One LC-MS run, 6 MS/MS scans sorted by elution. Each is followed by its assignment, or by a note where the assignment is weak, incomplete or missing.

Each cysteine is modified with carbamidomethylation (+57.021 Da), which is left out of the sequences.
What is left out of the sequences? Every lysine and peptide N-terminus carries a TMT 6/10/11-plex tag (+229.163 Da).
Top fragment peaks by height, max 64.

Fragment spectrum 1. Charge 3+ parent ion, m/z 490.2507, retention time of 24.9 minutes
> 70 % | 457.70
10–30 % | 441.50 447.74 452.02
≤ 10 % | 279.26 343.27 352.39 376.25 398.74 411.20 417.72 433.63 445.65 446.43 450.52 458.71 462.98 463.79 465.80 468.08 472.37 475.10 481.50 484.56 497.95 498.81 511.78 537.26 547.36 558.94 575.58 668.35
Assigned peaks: 376.25 y1, 398.74 b5-H3PO4++, 447.74 b5++, 457.70 precursor-H3PO4+++, 462.98 b6-H3PO4++, 511.78 b6++, 547.36 b7++, 575.58 y3, 668.35 b4-H3PO4
Likeliest peptide: THS(ph)MQQAK, probability 55%; or T(ph)HSMQQAK, probability 45%

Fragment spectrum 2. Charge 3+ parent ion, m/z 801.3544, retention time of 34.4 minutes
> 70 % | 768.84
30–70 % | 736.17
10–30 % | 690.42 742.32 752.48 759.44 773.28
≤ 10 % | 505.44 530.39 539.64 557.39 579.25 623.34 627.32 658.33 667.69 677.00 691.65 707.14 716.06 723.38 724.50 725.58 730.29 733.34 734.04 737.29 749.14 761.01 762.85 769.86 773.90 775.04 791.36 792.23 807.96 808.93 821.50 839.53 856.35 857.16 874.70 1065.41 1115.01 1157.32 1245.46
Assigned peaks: 690.42 b5, 716.06 y13-H2O++, 724.50 y5 or y14-H3PO4++, 742.32 b14-H3PO4++, 759.44 b6-H3PO4, 768.84 precursor-H3PO4+++, 773.28 y14++, 807.96 y15-H3PO4++, 874.70 b16-H3PO4++
Likeliest peptide: GSNSDS(ph)PPGHPAPAPS(ph)PERR, probability 95%

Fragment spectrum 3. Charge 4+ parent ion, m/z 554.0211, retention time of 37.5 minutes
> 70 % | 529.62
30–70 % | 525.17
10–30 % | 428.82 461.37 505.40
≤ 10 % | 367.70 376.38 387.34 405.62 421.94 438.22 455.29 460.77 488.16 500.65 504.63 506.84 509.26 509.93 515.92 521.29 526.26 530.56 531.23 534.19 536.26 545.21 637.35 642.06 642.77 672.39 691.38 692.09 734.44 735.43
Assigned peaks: 367.70 y4++, 387.34 b3++, 461.37 b8-H3PO4+++, 529.62 precursor-H3PO4++++, 536.26 y2, 691.38 b8-H3PO4++, 734.44 y4, 735.43 y4 isotope
Likeliest peptide: KADS(ph)RSES(ph)PTCK, probability 45%; or KADSRS(ph)ES(ph)PTCK, probability 40%; or KADS(ph)RS(ph)ESPTCK, probability 10%

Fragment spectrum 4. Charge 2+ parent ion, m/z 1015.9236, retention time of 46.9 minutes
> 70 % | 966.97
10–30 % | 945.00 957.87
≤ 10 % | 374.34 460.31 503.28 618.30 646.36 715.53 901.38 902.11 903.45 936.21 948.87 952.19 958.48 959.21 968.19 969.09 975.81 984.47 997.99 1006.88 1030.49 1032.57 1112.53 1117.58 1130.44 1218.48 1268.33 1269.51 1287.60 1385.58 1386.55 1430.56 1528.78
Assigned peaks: 374.34 y3, 460.31 b2, 503.28 y4, 646.36 b4, 715.53 b5-H3PO4, 901.38 y8, 903.45 b7-H3PO4, 966.97 precursor-H3PO4++, 1006.88 precursor-H2O++, 1032.57 b8-H3PO4, 1130.44 b8, 1218.48 y11, 1287.60 y12-H3PO4, 1430.56 b12-H3PO4, 1528.78 b12
Likeliest peptide: TEADS(ph)TSEGPEDEAQR, probability 95%

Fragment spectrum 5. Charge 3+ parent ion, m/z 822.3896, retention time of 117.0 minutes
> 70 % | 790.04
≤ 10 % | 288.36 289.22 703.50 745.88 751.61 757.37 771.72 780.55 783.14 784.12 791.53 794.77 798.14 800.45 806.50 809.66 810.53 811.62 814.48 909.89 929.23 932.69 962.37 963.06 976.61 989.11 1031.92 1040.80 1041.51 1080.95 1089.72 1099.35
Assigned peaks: 288.36 y2, 790.04 precursor-H3PO4+++, 1040.80 b16-H3PO4++, 1089.72 b16++
Likeliest peptide: LLSQHS(ph)VEYHDDELSDLR, probability 60%; or LLS(ph)QHSVEYHDDELSDLR, probability 25%

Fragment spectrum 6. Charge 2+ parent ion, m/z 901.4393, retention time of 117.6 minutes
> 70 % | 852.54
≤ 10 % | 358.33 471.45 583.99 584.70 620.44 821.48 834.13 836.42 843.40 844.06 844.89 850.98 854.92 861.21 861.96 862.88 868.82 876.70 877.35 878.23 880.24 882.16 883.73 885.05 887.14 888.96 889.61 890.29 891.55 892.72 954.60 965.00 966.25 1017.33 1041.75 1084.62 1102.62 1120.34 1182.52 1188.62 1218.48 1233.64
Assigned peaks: 471.45 b2, 620.44 y5, 836.42 y7, 852.54 precursor-H3PO4++, 868.82 b6-H3PO4, 892.72 precursor-H2O++, 1084.62 b8-H3PO4, 1182.52 b8, 1233.64 y11-H3PO4
Likeliest peptide: QILS(ph)QSTDSLNMR, probability 50%; or QILSQS(ph)TDSLNMR, probability 40%

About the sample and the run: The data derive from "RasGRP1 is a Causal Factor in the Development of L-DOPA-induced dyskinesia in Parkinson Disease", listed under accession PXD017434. Sampled organism(s): Mus musculus. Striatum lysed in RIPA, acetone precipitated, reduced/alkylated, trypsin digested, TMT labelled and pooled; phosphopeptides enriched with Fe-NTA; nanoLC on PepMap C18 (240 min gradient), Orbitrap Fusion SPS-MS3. Sample conditions: material: striatum; treatment: L-DOPA; extract: phosphopeptide enrichment (Fe-NTA). Proteins were subjected to digestion with trypsin. Note that the data were acquired on Orbitrap Fusion with CID fragmentation. The fragment scans are low resolution (about ±0.5 m/z).